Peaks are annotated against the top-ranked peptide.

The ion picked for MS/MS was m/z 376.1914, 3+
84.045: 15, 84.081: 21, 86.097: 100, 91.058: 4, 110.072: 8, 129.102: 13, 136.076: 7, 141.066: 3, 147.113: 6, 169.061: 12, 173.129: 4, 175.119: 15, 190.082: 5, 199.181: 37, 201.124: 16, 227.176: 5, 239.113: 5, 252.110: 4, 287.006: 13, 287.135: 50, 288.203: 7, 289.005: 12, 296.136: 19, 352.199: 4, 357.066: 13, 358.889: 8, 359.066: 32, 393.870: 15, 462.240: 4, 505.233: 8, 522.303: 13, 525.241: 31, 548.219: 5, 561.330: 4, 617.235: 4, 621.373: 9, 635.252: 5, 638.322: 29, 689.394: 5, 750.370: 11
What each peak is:
- 175.119: y1 +R
- 288.203: y2 +L
- 561.330: y5 +SVS
- 689.394: y6 +Q
- 462.240: y9-NH3 2+
- 169.061: b2-H2O
- 548.219: b6-H2O
- 635.252: b7-H2O
- 252.110: internal-GGH
- 84.045: Imm-E-H2O
- 86.097: Imm-L/I
- 110.072: Imm-H
Interpretation: EGGGHQSVSLR (0.90)
PTMs: none | Chemical formula: C45H75N17O17 | Matched intensity: 31% | Order not shown by the fragments: E1-H5, S7-S9

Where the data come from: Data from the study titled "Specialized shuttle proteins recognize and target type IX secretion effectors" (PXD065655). The biological source of the sample is Flavobacterium johnsoniae. Sample conditions: strain: CJ1827 (streptomycin-resistant derivative of ATCC 17061); material: cell lysate; medium: Casitone Yeast Extract (CYE); extract: anti-GFP co-immunoprecipitation after DSSO cross-linking. Protease: trypsin. Measured on Q Exactive Plus. Processing: isotope clusters collapsed and converted to charge 1; other peaks left as measured.